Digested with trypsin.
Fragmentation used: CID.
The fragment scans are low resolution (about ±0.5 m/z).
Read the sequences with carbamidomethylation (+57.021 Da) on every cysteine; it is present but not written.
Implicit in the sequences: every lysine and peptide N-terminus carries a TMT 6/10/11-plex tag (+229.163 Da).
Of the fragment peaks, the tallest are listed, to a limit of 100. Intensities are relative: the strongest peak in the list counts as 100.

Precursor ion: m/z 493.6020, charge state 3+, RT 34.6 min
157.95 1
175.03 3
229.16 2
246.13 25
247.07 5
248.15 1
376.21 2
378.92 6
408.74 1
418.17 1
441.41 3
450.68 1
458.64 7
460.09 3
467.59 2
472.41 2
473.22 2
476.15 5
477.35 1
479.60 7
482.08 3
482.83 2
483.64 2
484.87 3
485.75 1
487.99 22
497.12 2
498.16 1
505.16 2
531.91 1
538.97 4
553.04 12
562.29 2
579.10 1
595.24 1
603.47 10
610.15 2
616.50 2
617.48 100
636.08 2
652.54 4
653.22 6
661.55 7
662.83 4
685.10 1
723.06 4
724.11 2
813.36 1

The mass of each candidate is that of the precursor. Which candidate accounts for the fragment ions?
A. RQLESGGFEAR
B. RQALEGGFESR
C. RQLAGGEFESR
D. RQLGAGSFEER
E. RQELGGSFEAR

A

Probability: 0.99
Ion assignments: 175.03 [y1], 246.13 [y2], 723.06 [y7], 553.04 [b8^2], 617.48 [b9^2]